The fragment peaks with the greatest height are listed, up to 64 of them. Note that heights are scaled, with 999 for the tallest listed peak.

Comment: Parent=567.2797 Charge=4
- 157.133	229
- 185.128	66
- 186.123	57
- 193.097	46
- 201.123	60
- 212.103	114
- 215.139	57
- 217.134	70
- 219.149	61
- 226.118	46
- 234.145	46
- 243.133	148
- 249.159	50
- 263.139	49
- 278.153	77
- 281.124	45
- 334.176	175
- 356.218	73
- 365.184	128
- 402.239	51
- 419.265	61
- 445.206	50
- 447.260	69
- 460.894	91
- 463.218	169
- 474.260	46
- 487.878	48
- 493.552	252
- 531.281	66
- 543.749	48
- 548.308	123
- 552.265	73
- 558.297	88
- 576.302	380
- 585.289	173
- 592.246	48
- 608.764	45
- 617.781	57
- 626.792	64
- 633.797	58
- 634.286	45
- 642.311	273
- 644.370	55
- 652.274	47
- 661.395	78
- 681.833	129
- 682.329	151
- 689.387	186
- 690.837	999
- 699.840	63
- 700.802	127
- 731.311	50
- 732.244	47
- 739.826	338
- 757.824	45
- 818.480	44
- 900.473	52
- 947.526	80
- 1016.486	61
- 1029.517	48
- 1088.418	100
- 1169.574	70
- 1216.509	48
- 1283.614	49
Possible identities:
1. LGYLEIVPNS[Phospho]AEERLHSMK - very strong
Modified residues: phosphorylation on S10
Chemical formula: C96H157N26O33PS
Calculated monoisotopic mass: 2265.0865 Da
Intensity explained: 62%
Protein: Alpha-S1-casein (CSN1S1, A0ABI0NRQ1)
Taxon: Bos taurus
Observed mass: 2265.090 Da
Peptide ends: one end was not made by the enzyme
Residues whose order the peaks leave open: L1-Y3, P8-A11, E13-H16, M18-K19
Assigned peaks: 212.103 int. PN; 215.139 int. LE-CO; 243.133 int. LE; 278.153 y2; 334.176 b3; 356.218 int. LEI; 365.184 y3; 419.265 a4; 447.260 b4; 463.218 int. GYLE; 493.552 y12^3+; 548.308 a5; 558.297 b5-H2O; 576.302 b5; 585.289 y10-H3PO4^2+; 642.311 y11-H3PO4^2+; 661.395 a6; 689.387 b6; 690.837 y12-H3PO4^2+; 731.311 y12-NH3^2+; 739.826 y12^2+; 900.473 y7; 1029.517 y8; 1169.574 y10-H3PO4; 1283.614 y11-H3PO4

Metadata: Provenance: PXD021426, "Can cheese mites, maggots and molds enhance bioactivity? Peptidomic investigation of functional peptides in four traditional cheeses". Organisms in this study: Bos taurus and Ovis aries. The study profiles naturally occurring peptides in four traditional cheeses (two hard, two soft) to identify known bioactive sequences and compare proteolysis between the rind and the interior of each cheese. The rind and interior of each cheese were extracted separately in duplicate and analysed by peptidomics. Proteolysis was carried out with trypsin. The instrument used was Q Exactive.